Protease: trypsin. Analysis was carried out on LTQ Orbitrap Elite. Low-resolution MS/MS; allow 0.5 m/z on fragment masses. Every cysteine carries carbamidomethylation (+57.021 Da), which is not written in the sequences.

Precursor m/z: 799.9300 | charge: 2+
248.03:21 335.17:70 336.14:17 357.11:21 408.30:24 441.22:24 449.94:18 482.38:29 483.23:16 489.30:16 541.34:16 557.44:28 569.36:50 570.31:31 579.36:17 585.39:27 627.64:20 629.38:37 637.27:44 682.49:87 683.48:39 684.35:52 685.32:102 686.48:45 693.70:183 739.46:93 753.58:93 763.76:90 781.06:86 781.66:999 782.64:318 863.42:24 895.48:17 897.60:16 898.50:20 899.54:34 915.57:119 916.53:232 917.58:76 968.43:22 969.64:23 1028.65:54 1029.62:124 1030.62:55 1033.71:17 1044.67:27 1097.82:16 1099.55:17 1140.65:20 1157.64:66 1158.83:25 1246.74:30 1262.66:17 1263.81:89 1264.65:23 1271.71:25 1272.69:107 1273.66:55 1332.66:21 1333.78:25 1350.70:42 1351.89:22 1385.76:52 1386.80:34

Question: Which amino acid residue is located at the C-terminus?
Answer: Lysine, i.e. K.

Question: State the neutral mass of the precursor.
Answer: 1597.845 Da. Working: subtract the proton mass 1.00728 from the m/z, then multiply by 2.

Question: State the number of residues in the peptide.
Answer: It contains 14 residues.

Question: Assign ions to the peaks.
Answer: b4 441.22, b5 569.36, b6 682.49, b6+i 683.48, y12(2+) 693.70, y8-18 899.54, b9 968.43, y10-18 1140.65, b11 1262.66, b12-17 1332.66

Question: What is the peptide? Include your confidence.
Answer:
#1 LVIDQIDNGFFSPK(+6) | secure

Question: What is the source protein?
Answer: Glycogen phosphorylase, liver form (PYGL, P06737), residues 741 to 754.

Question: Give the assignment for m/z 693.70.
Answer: The peak at m/z 693.70 is y12(2+): the last 12 residues (IDQIDNGFFSPK), charge 2+.

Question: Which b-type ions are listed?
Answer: b4, b5, b6, b9 and b11.

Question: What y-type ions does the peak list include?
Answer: y12.